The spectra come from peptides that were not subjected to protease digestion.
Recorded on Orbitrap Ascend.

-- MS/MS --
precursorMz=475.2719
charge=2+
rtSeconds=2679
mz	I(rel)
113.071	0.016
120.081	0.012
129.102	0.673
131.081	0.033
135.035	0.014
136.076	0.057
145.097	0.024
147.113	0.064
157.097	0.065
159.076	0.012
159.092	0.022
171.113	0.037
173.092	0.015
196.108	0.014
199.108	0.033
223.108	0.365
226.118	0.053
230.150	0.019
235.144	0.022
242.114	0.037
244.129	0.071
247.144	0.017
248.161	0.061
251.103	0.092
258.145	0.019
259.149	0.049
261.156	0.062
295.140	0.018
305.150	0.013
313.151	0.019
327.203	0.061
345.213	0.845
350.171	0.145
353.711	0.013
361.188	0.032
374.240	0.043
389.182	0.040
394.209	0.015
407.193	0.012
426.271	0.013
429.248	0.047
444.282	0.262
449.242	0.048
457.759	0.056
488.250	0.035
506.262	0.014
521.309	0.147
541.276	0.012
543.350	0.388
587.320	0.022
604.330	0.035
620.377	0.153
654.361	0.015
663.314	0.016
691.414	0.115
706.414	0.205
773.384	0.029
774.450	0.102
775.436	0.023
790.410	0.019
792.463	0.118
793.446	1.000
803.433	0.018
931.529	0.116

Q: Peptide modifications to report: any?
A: Modifications to report: none.

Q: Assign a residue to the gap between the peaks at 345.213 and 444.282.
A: The spacing comes out at 99.069. That corresponds to valine (V), residue mass 99.068.

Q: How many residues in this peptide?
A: Its length is 9 residues.

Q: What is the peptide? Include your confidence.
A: GVSYVVPTK
Chance of being right: 99%

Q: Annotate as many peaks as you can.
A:
ion	m/z
a2	129.102
immonium Y	136.076
y1	147.113
b2	157.097
internal PT-CO	171.113
internal PT	199.108
internal SY-CO	223.108
b3-H2O	226.118
y2-H2O	230.150
b3	244.129
y2	248.161
internal SY	251.103
y3-H2O	327.203
y3	345.213
internal VSY	350.171
y6 2+	353.711
b4-H2O	389.182
b4	407.193
y4-H2O	426.271
y4	444.282
internal VSYV	449.242
b5-H2O	488.250
b5	506.262
y5	543.350
b6-H2O	587.320
y6	706.414
y7-H2O	775.436
y7	793.446
b8	803.433

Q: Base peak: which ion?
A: m/z 793.446 is due to y7, that is, the last 7 residues (SYVVPTK), charge 1+.

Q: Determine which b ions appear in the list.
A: b2, b3, b4, b5 and b8.

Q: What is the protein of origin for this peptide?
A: Mast/stem cell growth factor receptor Kit (KIT, P10721), residues 727 to 735.

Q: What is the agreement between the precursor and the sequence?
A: With a calculated m/z of 475.2713, the error comes to +1.3 ppm.